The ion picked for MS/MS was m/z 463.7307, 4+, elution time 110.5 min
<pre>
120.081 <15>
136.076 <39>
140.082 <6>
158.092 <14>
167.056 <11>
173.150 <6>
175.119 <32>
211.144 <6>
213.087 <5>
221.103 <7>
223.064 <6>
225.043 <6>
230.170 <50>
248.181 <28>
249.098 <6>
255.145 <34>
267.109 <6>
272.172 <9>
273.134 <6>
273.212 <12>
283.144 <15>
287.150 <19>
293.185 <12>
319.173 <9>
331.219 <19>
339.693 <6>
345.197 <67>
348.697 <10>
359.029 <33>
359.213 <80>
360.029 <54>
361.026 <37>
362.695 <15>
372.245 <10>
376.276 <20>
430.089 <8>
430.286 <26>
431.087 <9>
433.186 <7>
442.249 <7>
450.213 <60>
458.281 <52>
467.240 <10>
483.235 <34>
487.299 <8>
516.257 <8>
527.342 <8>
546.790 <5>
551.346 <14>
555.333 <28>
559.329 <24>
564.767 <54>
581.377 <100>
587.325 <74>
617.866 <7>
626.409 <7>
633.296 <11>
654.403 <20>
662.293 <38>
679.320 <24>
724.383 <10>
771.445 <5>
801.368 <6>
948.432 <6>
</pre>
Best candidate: [+229.1629]-EVEHYFRPDMGSR
Conf.: 0.99
Formula: C78[13C]4H123N22[15N]O24S
Calculated monoisotopic mass: 1850.8937 Da
Intensity explained: 52%
From protein: Collagen alpha-6(VI) chain (COL6A6, A6NMZ7)
Position in protein: 1085-1097
Taxon: Homo sapiens
Neutral mass: 1850.894 Da
Residues whose order the peaks leave open: F6-R7, P8-D9, G11-S12
Peak labels: immonium F = 120.081; immonium Y = 136.076; y1-NH3 = 158.092; y1 = 175.119; internal PD = 213.087; tag ion = 230.170; internal EH-H2O = 249.098; internal EH = 267.109; y3 = 319.173; a1 = 331.219; b1 = 359.213; b4++ = 362.695; a2 = 430.286; y4-NH3 = 433.186; y4 = 450.213; b2 = 458.281; internal YFR = 467.240; y8++ = 483.235; internal FRPD = 516.257; a3 = 559.329; y9++ = 564.767; b3 = 587.325; y10++ = 633.296; y6 = 662.293; b4 = 724.383; y7-NH3 = 801.368; y8-NH3 = 948.432

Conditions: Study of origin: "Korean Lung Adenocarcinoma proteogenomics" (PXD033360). The sample analysed here came from Homo sapiens. Sample conditions: material: lung tissue; clinical group: never-smoker lung adenocarcinoma without EGFR or ALK alteration; extract: tryptic peptides, high-pH reversed-phase fraction, global proteome; fraction: 10. Digestion enzyme: trypsin. Note that the data were acquired on Q Exactive with HCD fragmentation.